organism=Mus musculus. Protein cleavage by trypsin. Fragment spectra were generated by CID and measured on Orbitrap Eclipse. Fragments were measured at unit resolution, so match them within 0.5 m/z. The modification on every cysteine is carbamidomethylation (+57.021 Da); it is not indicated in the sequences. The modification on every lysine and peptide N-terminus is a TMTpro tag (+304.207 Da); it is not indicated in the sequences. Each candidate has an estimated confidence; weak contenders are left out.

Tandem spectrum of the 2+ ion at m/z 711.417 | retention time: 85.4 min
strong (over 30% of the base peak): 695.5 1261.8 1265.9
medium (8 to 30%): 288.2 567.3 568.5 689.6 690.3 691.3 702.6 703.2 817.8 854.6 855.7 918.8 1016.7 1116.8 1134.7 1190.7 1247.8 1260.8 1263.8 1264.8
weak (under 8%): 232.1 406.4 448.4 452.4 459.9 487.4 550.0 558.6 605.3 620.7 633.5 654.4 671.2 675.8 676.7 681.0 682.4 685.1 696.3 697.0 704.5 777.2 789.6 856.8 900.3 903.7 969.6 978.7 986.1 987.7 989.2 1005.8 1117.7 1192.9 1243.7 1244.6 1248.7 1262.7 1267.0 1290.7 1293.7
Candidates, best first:
  TLNALTSELR (confident)
Molecular formula: C55[13C]7H109N15[15N]2O20
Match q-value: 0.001
Protein match: Rootletin (Crocc, Q8CJ40)
Location: 1110-1119
Observed mass: 1420.819 Da
Specificity: one end was not made by the enzyme
Ions assigned:
* 288.2 = y2
* 789.6 = y7
* 903.7 = y8
* 452.4 = y8^2+
* 1016.7 = y9
* 406.4 = b1
* 633.5 = b3
* 704.5 = b4
* 817.8 = b5
* 918.8 = b6
* 1005.8 = b7
* 1134.7 = b8
* 1247.8 = b9
* 487.4 = y4-17
* 987.7 = b7-18
* 1116.8 = b8-18
* 702.6 = prec-18^2+
* 1248.7 = b9 M+1